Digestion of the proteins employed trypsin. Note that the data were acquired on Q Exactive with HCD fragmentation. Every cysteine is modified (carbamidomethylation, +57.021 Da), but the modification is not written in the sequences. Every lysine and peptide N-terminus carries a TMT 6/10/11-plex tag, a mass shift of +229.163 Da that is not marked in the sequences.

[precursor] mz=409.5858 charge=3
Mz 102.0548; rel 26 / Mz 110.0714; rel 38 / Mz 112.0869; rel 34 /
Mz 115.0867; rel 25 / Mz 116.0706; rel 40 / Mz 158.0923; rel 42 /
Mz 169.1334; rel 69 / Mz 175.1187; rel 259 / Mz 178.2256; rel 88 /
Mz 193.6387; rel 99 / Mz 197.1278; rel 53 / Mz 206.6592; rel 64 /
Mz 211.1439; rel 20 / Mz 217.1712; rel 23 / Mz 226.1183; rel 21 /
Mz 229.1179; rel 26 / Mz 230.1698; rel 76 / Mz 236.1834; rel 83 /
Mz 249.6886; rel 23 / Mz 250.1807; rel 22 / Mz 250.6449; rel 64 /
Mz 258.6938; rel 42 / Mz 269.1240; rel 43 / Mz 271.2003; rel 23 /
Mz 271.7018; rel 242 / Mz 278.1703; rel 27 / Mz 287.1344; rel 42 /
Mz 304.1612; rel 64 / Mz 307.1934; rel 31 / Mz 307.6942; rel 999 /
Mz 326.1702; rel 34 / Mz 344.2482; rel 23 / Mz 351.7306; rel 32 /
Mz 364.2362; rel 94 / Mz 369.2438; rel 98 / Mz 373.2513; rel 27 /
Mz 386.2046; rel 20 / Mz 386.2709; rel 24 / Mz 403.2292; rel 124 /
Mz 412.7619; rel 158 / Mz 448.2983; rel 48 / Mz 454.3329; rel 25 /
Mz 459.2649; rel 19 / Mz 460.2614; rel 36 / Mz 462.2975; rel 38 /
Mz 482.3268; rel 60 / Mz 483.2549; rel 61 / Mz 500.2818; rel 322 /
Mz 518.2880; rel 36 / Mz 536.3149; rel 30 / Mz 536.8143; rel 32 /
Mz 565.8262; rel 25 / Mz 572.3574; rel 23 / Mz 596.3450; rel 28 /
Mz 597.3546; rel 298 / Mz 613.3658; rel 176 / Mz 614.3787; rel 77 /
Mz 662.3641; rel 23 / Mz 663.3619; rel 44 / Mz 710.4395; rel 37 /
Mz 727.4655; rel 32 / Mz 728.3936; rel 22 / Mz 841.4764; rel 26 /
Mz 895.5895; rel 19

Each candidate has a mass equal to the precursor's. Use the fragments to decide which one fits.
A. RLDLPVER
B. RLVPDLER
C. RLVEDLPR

Best fit: A

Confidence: very strong, 99%
Identified fragments:
imm. E 102.05
imm. R-NH3 112.09
y1-NH3 158.09
internal PV-CO 169.13
y1 175.12
b1++ 193.64
internal PV 197.13
internal LP 211.14
internal LD 229.12
whole tag 230.17
b2++ 250.18
y4++ 250.64
y2-NH3 287.13
y2 304.16
b3++ 307.69
internal DLP 326.17
b4++ 364.24
y3-NH3 386.20
b1 386.27
y3 403.23
b5++ 412.76
b6++ 462.30
b2-NH3 482.33
y4-NH3 483.25
y4 500.28
y5-NH3 596.35
b3-NH3 597.35
y5 613.37
b3 614.38
b4-NH3 710.44
b4 727.47
y6 728.39
y7 841.48